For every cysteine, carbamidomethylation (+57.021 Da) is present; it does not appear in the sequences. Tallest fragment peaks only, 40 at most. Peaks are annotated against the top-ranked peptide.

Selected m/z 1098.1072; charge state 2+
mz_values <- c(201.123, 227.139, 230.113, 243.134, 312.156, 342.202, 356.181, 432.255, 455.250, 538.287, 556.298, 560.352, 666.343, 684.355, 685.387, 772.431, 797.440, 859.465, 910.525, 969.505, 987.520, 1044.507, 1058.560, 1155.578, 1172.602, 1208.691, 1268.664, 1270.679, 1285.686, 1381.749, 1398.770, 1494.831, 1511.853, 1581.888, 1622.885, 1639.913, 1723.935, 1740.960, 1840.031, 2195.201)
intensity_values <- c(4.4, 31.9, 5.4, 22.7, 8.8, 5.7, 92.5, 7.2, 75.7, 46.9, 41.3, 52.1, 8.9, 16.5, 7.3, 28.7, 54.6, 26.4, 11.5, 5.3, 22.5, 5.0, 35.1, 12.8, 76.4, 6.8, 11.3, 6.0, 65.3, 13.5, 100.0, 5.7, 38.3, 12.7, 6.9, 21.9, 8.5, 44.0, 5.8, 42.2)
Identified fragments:
201.123,internal VT
227.139,b(2)
230.113,internal TQ
243.134,internal LE
342.202,internal LEV
356.181,b(3)
455.250,b(4)
538.287,b(5)-H2O
556.298,b(5)
560.352,y(5)
666.343,b(6)-H2O
684.355,b(6)
772.431,y(7)
797.440,b(7)
859.465,y(8)
910.525,b(8)
969.505,y(9)-H2O
987.520,y(9)
1058.560,y(10)
1155.578,y(11)-NH3
1172.602,y(11)
1208.691,b(11)
1268.664,y(12)-NH3
1285.686,y(12)
1381.749,y(13)-NH3
1398.770,y(13)
1494.831,y(14)-NH3
1511.853,y(14)
1622.885,y(15)-NH3
1639.913,y(15)
1723.935,y(16)-NH3
1740.960,y(16)
1840.031,y(17)
2195.201,precursor
Sequence: [+42.0106]-ALEVTQILLNAQSPDGTVRK - 99%
Modified residues: acetylation on the N-terminus
Chemical formula: C95H163N27O32
Error: +1.9 ppm
Cleavages seen: 13 of 19
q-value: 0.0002
Order not fixed by the main ion series: A1-L2, P14-D15, G16-K20

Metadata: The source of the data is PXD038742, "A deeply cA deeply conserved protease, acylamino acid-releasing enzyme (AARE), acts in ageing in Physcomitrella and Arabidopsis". Conditions of this sample: organism: Physcomitrella patens. Protease for the digest: trypsin. Data were collected on Q Exactive.